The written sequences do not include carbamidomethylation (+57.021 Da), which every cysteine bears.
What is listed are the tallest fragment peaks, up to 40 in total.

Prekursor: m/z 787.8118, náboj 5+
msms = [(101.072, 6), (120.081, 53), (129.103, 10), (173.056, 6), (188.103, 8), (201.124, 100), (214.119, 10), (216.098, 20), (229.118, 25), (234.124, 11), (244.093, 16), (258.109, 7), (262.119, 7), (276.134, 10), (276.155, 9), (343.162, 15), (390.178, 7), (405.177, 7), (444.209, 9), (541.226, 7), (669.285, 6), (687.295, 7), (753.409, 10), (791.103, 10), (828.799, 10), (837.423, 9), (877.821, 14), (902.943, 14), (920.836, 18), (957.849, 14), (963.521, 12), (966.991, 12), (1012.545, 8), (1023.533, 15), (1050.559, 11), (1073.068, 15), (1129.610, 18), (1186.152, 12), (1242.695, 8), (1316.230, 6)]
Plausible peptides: {"DINTDGAVNFQEFLILVIKMGVAAHKKSHEESHKE": "very strong"}
Error: +4.5 ppm
Bond coverage: 18 of 34
Order taken from the database: D1-I2, D5-A7, G21-H33, K34-E35
Ions assigned:
101.072 → immonium Q
120.081 → immonium F
173.056 → int DG
188.103 → int NT-CO
201.124 → a2
214.119 → int VN
216.098 → int NT
229.118 → b2
234.124 → int NF-CO
244.093 → int DGA
258.109 → int QE
262.119 → int NF
276.134 → int FQ
276.155 → y2
343.162 → b3
390.178 → int NFQ
405.177 → int FQE
444.209 → b4
541.226 → b5-H2O
669.285 → b7-H2O
687.295 → b7
753.409 → y20(3+)
791.103 → y21(3+)
828.799 → y22(3+)
837.423 → y15(2+)
877.821 → y23(3+)
902.943 → y16(2+)
920.836 → y24(3+)
963.521 → y25(3+)
966.991 → y17(2+)
1012.545 → y26(3+)
1023.533 → y18(2+)
1050.559 → y27(3+)
1073.068 → y19(2+)
1129.610 → y20(2+)
1186.152 → y21(2+)
1242.695 → y22(2+)
1316.230 → y23(2+)

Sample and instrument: Organism of origin: Homo sapiens. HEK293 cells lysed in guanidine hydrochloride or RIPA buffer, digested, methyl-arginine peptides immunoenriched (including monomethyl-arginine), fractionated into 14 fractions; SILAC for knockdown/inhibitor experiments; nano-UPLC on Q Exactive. Recorded for this sample: strain: HEK293; material: cells; method: SILAC labelling; fraction: 01. Dissociation method: HCD.